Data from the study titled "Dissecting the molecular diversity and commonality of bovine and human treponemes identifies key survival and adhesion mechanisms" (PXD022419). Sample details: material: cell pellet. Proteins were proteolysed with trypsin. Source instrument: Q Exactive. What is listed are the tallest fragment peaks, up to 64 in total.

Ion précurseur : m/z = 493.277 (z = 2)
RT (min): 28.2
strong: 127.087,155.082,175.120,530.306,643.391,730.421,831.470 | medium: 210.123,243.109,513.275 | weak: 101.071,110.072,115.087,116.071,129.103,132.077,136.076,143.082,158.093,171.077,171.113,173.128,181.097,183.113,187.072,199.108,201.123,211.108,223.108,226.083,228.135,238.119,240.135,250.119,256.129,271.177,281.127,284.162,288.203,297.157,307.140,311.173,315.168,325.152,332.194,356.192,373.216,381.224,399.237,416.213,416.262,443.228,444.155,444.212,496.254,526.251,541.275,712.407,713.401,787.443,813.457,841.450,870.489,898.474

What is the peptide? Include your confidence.
GPTSLNQIR [secure, 99%]

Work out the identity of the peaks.
a2 at 127.09 | y7 at 831.47 | y6 at 730.42 | y4 at 530.31 | b2 at 155.08 | y5 at 643.39 | y1 at 175.12 | internal-NQ at 243.11 | y4-NH3 at 513.28 | b3 at 256.13 | internal-SL-CO at 173.13 | y1-NH3 at 158.09 | internal-LNQ at 356.19 | y2-NH3 at 271.18 | b3-H2O at 238.12 | y2 at 288.20 | y7-H2O at 813.46 | y3 at 416.26 | internal-PT-H2O at 181.10 | internal-PT-CO at 171.11 | internal-SL at 201.12 | internal-PT at 199.11 | a3 at 228.14 | internal-SLN at 315.17 | y6-H2O at 712.41 | y6-NH3 at 713.40 | internal-SL-H2O at 183.11 | internal-SLNQ at 443.23 | b4-H2O at 325.15 | Q immonium at 101.07 | y3-NH3 at 399.24 | internal-TSLN at 416.21 | internal-SLN-H2O at 297.16

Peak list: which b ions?
b2 and b3.